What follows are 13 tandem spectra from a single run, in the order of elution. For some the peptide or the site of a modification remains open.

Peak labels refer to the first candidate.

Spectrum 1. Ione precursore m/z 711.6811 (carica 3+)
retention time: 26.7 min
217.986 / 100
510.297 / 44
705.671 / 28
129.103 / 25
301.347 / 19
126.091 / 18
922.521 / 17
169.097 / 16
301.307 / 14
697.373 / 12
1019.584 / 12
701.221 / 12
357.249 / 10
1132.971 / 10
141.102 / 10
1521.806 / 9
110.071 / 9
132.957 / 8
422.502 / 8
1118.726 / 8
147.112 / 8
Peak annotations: 110.071 imm(H), 129.103 y1-H2O, 147.112 y1, 357.249 y3, 510.297 y9^2, 701.221 b6, 705.671 parent-H2O^3, 1019.584 y9
Best hit: EEDCHSPTSKPPKPDQPLK
Confidence: 0.90
Competing matches: -
PTMs: none; Monoisotopic mass: 2132.0208 Da; Precursor error: +0.3 ppm; From protein: Eukaryotic translation initiation factor 4B (Eif4b, Q8BGD9)

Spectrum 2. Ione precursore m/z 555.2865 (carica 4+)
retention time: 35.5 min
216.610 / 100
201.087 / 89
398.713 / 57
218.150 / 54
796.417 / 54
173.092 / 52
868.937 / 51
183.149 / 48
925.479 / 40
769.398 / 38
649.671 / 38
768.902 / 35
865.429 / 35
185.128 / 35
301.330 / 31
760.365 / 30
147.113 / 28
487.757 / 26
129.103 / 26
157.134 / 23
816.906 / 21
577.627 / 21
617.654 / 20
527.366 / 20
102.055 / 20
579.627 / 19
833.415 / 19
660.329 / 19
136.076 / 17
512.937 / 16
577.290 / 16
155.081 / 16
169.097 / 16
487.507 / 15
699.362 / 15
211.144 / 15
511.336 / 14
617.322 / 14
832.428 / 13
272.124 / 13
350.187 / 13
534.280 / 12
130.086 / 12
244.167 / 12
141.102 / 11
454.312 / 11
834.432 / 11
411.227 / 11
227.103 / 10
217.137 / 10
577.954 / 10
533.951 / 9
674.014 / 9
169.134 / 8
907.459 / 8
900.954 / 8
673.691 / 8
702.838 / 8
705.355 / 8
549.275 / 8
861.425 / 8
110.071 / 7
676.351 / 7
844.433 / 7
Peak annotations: 102.055 imm(E), 129.103 y1-H2O, 130.086 y1-NH3, 147.113 y1, 173.092 a2, 201.087 b2, 218.150 y2, 272.124 b3, 487.507 y20^4, 487.757 b10-H2O^2, 512.937 y16^3, 579.627 y18^3, 617.322 y19^3, 617.654 y19^3 isotope, 649.671 y20^3, 768.902 y16^2, 769.398 y16^2 isotope, 832.428 y9, 833.415 y17^2, 868.937 y18^2, 925.479 y19^2
Best hit: AEAPLAEPRGPAPESGGARADAK
Confidence: 0.90
Competing matches: -
PTMs: none; Monoisotopic mass: 2217.1138 Da; Precursor error: +1.4 ppm; From protein: Oligodendrocyte transcription factor 1 (Olig1, Q9JKN5)

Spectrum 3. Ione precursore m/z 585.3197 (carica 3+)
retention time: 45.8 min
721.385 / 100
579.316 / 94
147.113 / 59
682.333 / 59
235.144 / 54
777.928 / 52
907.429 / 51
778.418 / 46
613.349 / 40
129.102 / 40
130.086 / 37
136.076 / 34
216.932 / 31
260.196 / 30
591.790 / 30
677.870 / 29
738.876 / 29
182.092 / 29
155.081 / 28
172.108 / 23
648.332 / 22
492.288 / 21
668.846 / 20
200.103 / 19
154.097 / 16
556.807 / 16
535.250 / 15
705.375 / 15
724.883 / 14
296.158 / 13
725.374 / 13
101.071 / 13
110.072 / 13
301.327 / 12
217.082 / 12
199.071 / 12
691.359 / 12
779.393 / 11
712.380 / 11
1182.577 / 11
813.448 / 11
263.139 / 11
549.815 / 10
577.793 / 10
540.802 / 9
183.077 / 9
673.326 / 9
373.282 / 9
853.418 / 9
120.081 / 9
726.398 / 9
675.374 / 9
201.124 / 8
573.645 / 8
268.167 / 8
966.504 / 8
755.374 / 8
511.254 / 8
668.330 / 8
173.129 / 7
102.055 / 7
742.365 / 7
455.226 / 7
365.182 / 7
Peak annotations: 101.071 a1, 102.055 imm(E), 110.072 imm(H), 129.102 y1-H2O, 130.086 y1-NH3, 147.113 y1, 172.108 a2, 173.129 internal-LS-CO, 182.092 b2-H2O, 183.077 b2-NH3, 199.071 internal-SE-H2O, 200.103 b2, 201.124 internal-LS, 217.082 internal-SE, 260.196 y2, 296.158 b3-NH3, 373.282 y3, 492.288 y8^2, 511.254 b5-H2O, 556.807 y9^2, 579.316 parent-H2O^3, 613.349 y10^2, 677.870 y11^2, 682.333 b12-H2O^2, 712.380 y12-H2O^2, 721.385 y12^2, 738.876 b13-H2O^2, 777.928 y13^2, 813.448 y14^2
Best hit: QALSEIETRHSEIIK
Confidence: 0.99
Competing matches: -
PTMs: none; Monoisotopic mass: 1752.9370 Da; Precursor error: +0.1 ppm; From protein: Syntaxin-1A (Stx1a, O35526)

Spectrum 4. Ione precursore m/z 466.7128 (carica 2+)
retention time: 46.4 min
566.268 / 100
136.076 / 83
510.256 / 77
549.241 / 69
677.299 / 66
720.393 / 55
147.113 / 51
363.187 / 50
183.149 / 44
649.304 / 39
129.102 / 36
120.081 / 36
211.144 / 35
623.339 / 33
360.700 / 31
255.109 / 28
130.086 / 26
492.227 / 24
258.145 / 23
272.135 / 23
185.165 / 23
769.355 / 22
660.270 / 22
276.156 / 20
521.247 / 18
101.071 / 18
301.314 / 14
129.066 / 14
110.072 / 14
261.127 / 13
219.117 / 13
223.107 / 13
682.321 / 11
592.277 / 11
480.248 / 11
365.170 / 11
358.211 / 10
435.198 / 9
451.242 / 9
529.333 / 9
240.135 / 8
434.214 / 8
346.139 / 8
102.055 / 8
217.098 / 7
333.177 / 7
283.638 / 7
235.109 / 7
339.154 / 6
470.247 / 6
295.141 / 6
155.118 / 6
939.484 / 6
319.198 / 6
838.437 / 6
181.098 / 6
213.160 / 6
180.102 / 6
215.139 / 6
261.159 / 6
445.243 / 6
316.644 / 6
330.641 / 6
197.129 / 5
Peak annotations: 102.055 imm(E), 120.081 imm(F), 129.102 y1-H2O, 130.086 y1-NH3, 136.076 imm(Y), 147.113 y1, 223.107 a2, 258.145 y2-H2O, 276.156 y2, 333.177 y3, 480.248 y4, 682.321 y6, 769.355 y7
Best hit: YSCVFGEK
Confidence: 0.99
Competing matches: -
PTMs: none; Monoisotopic mass: 931.4110 Da; Precursor error: +0.1 ppm; From protein: Embigin (Emb, P21995)
Another precursor seems to contribute: DRYGGQPLFSEK [z=3] - 272.135 b2, 363.187 y3, 435.198 b3, 510.256 y4, 549.241 b5, 623.339 y5, 677.299 b6, 720.393 y6

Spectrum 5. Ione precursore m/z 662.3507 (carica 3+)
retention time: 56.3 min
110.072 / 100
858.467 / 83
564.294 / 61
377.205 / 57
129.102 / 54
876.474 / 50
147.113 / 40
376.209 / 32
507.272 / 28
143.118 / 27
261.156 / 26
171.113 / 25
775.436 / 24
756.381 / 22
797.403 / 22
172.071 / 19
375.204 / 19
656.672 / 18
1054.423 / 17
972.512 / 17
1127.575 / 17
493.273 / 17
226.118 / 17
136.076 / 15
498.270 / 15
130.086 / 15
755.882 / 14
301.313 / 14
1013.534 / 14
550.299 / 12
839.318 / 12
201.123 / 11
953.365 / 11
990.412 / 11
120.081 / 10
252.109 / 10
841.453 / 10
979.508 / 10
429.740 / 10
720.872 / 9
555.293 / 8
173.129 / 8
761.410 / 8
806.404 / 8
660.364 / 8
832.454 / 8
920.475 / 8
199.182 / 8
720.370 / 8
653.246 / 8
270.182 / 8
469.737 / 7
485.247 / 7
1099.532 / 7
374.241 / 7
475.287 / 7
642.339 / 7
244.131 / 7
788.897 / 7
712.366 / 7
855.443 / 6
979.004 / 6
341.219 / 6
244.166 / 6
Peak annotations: 110.072 imm(H), 120.081 imm(F), 129.102 y1-H2O, 130.086 y1-NH3, 147.113 y1, 244.131 y2-NH3, 252.109 internal-HN, 261.156 y2, 374.241 y3, 429.740 y8^2, 475.287 y4, 498.270 b8-H2O^2, 507.272 b8^2, 555.293 y10^2, 564.294 b9^2, 656.672 parent-NH3^3, 660.364 y6, 720.370 b12^2, 720.872 b12^2 isotope, 755.882 b13^2, 756.381 b13^2 isotope, 761.410 y7, 775.436 b6, 797.403 b14-H2O^2, 806.404 b14^2, 841.453 y8-NH3, 858.467 y8, 876.474 b7, 972.512 y9, 1013.534 b8, 1127.575 b9
Best hit: NMRFLITHNPTNATLNK
Confidence: 0.99
Competing matches: -
PTMs: none; Monoisotopic mass: 1984.0313 Da; Precursor error: -0.5 ppm

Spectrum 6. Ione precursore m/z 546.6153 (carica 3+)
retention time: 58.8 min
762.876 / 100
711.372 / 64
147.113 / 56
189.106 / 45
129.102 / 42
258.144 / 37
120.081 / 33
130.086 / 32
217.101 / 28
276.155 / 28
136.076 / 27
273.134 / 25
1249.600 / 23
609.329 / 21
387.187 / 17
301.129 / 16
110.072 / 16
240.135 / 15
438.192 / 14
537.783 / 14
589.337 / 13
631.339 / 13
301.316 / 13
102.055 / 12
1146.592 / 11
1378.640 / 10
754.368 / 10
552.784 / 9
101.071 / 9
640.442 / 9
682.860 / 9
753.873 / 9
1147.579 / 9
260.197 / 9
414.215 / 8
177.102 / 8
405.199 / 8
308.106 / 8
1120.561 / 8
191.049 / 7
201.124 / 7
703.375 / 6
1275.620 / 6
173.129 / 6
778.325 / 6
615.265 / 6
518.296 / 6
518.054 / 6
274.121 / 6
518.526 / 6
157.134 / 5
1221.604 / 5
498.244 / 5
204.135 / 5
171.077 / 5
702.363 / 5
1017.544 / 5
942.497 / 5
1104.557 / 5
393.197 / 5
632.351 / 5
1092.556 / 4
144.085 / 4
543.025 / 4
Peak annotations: 101.071 imm(Q), 102.055 imm(E), 120.081 imm(F), 129.102 y1-H2O, 130.086 y1-NH3, 147.113 y1, 173.129 internal-SL-CO, 189.106 a2, 201.124 internal-SL, 217.101 b2, 258.144 y2-H2O, 274.121 b3, 276.155 y2, 308.106 internal-CGF, 387.187 y3-H2O, 405.199 y3, 552.784 y9^2, 609.329 y10^2, 682.860 y11^2, 702.363 y12-H2O^2, 711.372 y12^2, 753.873 y13-H2O^2, 754.368 y13-NH3^2, 762.876 y13^2, 1092.556 a10, 1104.557 y9, 1120.561 b10
Best hit: ICGFLQRTNSLEEK
Confidence: 0.99
Competing matches: -
PTMs: none; Monoisotopic mass: 1636.8243 Da; Precursor error: -0.1 ppm; From protein: Glutamate decarboxylase 1 (Gad1, P48318)

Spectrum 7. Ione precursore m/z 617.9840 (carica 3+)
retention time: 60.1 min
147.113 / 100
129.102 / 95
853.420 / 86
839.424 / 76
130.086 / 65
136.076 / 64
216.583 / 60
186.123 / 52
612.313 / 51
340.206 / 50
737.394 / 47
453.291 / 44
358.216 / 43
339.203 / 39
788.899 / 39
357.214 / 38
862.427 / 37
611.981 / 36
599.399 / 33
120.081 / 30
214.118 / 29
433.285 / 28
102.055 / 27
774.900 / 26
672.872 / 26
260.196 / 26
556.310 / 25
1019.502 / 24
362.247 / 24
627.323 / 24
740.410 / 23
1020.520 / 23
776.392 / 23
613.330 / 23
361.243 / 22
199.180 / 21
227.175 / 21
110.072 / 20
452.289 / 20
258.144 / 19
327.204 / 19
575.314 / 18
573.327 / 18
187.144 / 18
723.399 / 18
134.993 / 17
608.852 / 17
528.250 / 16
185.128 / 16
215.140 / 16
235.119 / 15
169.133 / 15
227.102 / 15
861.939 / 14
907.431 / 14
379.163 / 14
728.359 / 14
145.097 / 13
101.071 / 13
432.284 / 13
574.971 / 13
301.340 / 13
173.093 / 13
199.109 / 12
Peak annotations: 101.071 imm(Q), 102.055 a1, 129.102 y1-H2O, 130.086 y1-NH3, 136.076 imm(Y), 147.113 y1, 258.144 y2-H2O, 379.163 y3, 574.971 y14^3, 611.981 parent-H2O^3, 612.313 parent-NH3^3, 672.872 b11^2, 737.394 b12^2, 788.899 b13^2, 853.420 b14^2
Best hit: ENSRALLRLYQECEK
Confidence: 0.90
Competing matches: -
PTMs: none; Monoisotopic mass: 1850.9309 Da; Precursor error: -0.4 ppm; From protein: Heat shock 70 kDa protein 4L (Hspa4l, P48722)

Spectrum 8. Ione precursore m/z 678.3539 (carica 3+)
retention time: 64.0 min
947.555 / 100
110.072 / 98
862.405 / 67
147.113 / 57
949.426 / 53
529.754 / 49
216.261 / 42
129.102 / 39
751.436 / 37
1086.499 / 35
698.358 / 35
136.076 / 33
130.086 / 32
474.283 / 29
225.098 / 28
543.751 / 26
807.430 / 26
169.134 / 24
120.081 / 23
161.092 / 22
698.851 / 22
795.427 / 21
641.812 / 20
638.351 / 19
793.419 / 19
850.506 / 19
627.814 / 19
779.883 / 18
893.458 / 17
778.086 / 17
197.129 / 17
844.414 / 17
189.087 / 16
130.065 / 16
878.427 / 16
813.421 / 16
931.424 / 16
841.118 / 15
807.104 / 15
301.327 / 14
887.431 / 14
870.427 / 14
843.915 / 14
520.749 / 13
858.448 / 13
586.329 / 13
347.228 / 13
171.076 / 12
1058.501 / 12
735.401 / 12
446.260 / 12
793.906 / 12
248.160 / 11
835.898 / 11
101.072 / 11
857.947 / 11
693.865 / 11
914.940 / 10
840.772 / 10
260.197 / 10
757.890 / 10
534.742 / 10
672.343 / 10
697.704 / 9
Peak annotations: 101.072 imm(Q), 110.072 imm(H), 120.081 imm(F), 129.102 y1-H2O, 130.086 y1-NH3, 136.076 imm(Y), 147.113 y1, 169.134 internal-PV-CO, 197.129 internal-PV, 225.098 internal-SH, 260.197 y2, 347.228 y3, 474.283 y8^2, 534.742 b10-H2O^2, 543.751 b10^2, 586.329 y10^2, 638.351 y5, 641.812 b12^2, 698.358 b13^2, 751.436 y6, 779.883 b14^2, 843.915 b15^2, 844.414 b15^2 isotope, 850.506 y7, 862.405 b8, 878.427 b16-H2O^2, 887.431 b16^2, 931.424 b9-H2O, 947.555 y8, 1058.501 a10, 1086.499 b10
Best hit: GTFRDLGDSHPVLYQSLK
Confidence: 0.99
Competing matches: -
PTMs: none; Monoisotopic mass: 2032.0378 Da; Precursor error: +1.0 ppm; From protein: Ubiquitin-protein ligase E3A (Ube3a, O08759)

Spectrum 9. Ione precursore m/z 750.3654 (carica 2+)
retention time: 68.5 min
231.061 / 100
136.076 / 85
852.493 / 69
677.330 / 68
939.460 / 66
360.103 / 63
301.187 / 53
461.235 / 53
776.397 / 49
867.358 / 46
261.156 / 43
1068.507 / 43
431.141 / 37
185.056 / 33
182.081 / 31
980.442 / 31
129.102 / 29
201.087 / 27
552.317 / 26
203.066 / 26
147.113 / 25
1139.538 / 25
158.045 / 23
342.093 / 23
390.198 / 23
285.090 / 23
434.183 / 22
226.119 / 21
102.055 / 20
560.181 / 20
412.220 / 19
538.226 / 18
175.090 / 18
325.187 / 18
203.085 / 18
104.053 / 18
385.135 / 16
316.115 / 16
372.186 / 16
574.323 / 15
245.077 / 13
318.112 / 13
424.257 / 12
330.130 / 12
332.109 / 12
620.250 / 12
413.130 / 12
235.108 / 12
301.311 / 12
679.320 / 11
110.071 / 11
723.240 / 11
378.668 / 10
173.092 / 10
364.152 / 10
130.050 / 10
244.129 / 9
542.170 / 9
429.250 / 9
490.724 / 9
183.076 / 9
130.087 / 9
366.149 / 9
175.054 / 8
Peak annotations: 104.053 imm(M), 129.102 y1-H2O, 130.087 y1-NH3, 147.113 y1, 175.090 a2, 203.085 b2, 301.187 y3, 318.112 b3, 412.220 y4-NH3, 429.250 y4, 852.493 y8
Best hit: MADCGGLPQVVQPGK
Confidence: 0.90
Competing matches: -
PTMs: none; Monoisotopic mass: 1498.7272 Da; Precursor error: -7.3 ppm; From protein: Protein NDRG3 (Ndrg3, Q9QYF9)

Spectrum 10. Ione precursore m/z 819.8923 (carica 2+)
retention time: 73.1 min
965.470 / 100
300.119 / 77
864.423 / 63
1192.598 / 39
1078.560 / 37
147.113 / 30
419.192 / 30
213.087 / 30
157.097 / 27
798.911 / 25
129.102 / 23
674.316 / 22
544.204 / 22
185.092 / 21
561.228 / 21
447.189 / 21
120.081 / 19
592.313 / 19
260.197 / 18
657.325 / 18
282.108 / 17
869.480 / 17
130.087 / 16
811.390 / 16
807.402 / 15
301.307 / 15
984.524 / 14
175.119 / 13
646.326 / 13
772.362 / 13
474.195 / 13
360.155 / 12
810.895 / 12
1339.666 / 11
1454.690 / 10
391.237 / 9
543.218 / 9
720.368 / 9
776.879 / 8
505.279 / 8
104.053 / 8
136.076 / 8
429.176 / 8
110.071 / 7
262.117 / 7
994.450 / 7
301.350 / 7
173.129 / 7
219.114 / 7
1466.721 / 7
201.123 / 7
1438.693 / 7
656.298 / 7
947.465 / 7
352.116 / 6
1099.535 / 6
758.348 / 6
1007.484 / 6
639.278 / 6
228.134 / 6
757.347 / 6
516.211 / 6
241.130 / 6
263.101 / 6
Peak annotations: 104.053 imm(M), 120.081 imm(F), 129.102 y1-H2O, 130.087 y1-NH3, 147.113 y1, 157.097 a2, 185.092 b2, 213.087 internal-PD, 228.134 internal-NL, 260.197 y2, 262.117 internal-FN, 263.101 internal-DF, 282.108 b3-H2O, 300.119 b3, 360.155 internal-PDF, 391.237 y3, 419.192 a4, 429.176 b4-H2O, 447.189 b4, 474.195 internal-PDFN, 505.279 y4, 543.218 b5-H2O, 544.204 b5-NH3, 561.228 b5, 592.313 y5, 656.298 b6-H2O, 674.316 b6, 720.368 y6, 757.347 b7-H2O, 807.402 y7, 810.895 parent-H2O^2, 811.390 parent-H2O^2 isotope, 864.423 y8, 947.465 y9-H2O, 965.470 y9, 1078.560 y10, 1192.598 y11, 1339.666 y12, 1454.690 y13
Best hit: SPDFNLTGSQSNMLK
Confidence: 0.99
Competing matches: -
PTMs: none; Monoisotopic mass: 1637.7719 Da; Precursor error: -1.1 ppm; From protein: Glutamate receptor ionotropic, NMDA 2A (Grin2a, P35436)

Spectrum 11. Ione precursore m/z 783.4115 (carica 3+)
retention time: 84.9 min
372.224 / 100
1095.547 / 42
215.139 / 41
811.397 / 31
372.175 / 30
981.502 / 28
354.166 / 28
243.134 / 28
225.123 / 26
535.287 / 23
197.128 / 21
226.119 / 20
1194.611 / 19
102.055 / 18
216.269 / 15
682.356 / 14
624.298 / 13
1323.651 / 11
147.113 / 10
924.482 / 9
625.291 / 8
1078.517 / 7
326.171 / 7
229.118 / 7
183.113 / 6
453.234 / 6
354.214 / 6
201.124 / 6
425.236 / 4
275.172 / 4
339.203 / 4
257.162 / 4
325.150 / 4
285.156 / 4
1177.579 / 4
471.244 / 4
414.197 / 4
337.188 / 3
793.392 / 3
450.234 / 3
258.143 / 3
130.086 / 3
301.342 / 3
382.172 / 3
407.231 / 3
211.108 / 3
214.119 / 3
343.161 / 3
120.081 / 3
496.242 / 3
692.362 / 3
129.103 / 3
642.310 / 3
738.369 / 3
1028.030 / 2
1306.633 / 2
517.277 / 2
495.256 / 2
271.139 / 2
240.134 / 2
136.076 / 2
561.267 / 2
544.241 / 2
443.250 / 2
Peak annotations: 102.055 imm(E), 120.081 imm(F), 129.103 y1-H2O, 130.086 y1-NH3, 147.113 y1, 981.502 y16^2, 1028.030 b17^2
Best hit: TREFRSPPQEQINMLLNFK
Confidence: 0.60
Competing matches: -
Another precursor seems to contribute: ELEVNGIEFYPQK [z=2] - 243.134 b2, 275.172 y2, 372.175 b3, 372.224 y3, 471.244 b4, 535.287 y4, 642.310 b6, 682.356 y5, 811.397 y6, 924.482 y7, 1095.547 y9, 1194.611 y10, 1323.651 y11

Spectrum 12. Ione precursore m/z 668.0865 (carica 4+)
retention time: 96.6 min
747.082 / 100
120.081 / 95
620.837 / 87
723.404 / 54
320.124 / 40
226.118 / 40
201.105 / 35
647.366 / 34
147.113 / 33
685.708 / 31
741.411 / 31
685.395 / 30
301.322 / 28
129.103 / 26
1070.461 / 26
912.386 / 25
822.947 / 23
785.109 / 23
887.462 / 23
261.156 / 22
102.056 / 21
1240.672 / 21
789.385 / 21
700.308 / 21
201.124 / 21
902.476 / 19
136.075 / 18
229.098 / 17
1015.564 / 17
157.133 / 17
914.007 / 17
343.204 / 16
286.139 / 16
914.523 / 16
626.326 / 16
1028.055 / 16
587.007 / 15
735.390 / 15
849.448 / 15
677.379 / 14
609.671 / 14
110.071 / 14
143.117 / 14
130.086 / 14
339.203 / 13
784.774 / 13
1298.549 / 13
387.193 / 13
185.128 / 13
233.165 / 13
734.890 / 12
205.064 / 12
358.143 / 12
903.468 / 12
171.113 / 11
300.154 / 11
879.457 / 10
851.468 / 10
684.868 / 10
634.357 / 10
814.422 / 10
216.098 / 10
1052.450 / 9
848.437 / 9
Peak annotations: 102.056 a1, 110.071 imm(H), 129.103 y1-H2O, 130.086 y1-NH3, 136.075 imm(Y), 147.113 y1, 205.064 a2, 261.156 y2, 286.139 internal-GLD, 339.203 internal-LPQ, 620.837 y10^2, 626.326 y5, 677.379 y11^2, 700.308 b6-H2O, 734.890 y12^2, 735.390 y12^2 isotope, 789.385 y6, 902.476 y7, 912.386 b8-H2O, 1015.564 y8, 1070.461 b10-H2O, 1240.672 y10
Best hit: ECLERSPDTGLDLPQLLYHVENK
Confidence: 0.90
Competing matches: -
PTMs: none; Monoisotopic mass: 2668.3167 Da; Precursor error: +0.1 ppm; From protein: Inositol polyphosphate 1-phosphatase (Inpp1, P49442)

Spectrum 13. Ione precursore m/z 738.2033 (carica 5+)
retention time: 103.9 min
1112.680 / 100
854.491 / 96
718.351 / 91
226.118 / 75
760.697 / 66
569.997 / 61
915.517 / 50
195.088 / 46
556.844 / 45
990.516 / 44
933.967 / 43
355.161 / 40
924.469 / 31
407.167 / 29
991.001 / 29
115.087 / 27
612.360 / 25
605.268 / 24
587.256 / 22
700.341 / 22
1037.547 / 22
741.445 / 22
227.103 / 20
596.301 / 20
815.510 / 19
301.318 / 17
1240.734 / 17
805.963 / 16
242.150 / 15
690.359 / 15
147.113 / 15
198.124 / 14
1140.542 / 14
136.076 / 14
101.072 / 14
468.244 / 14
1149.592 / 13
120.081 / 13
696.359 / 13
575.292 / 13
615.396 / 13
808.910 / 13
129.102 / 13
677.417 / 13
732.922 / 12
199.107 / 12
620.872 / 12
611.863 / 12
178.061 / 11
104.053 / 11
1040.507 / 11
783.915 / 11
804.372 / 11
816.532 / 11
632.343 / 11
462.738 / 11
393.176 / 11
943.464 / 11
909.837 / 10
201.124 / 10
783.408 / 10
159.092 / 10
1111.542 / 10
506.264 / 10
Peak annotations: 101.072 imm(Q), 129.102 y1-H2O, 147.113 y1, 159.092 imm(W), 195.088 b2, 198.124 internal-PQ-CO, 199.107 internal-PT, 201.124 y2-NH3, 226.118 internal-PQ, 227.103 internal-PE, 242.150 internal-LQ, 355.161 internal-PEQ, 407.167 b4, 468.244 internal-LPEQ, 556.844 y11^2, 569.997 y16^3, 587.256 b6-H2O, 596.301 internal-PEQIQ, 605.268 b6, 611.863 y12-H2O^2, 612.360 y12-NH3^2, 615.396 y6, 620.872 y12^2, 677.417 y13^2, 690.359 a7, 700.341 b7-H2O, 718.351 b7, 741.445 y14^2, 783.408 b14^2, 783.915 b14^2 isotope, 805.963 y15^2, 815.510 y8, 854.491 y16^2, 915.517 y24^3, 933.967 b16^2, 943.464 b9, 990.516 b17^2, 1040.507 b10, 1112.680 y11, 1240.734 y12
Best hit: GHPDPTLPQPQRLQWDLPEQIQPSISLALRGAK
Confidence: 0.99
Competing matches: -
PTMs: none; Monoisotopic mass: 3685.9693 Da; Precursor error: +2.9 ppm; From protein: Palmitoyl thioesterase CPT1C (Cpt1c, Q8BGD5)

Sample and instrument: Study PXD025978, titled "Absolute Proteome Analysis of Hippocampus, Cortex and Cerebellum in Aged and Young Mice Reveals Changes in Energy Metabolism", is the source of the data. Organism: Mus musculus. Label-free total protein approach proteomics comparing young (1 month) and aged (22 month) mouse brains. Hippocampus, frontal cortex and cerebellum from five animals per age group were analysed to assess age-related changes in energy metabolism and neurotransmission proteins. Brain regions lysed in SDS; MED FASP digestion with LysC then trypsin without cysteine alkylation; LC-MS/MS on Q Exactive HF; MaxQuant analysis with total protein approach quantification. Sample conditions: strain: C57BL/10J; extract: SDS lysate, MED FASP LysC and trypsin digest. Digestion of the proteins employed trypsin. The instrument was Q Exactive HF, and the fragmentation method was HCD.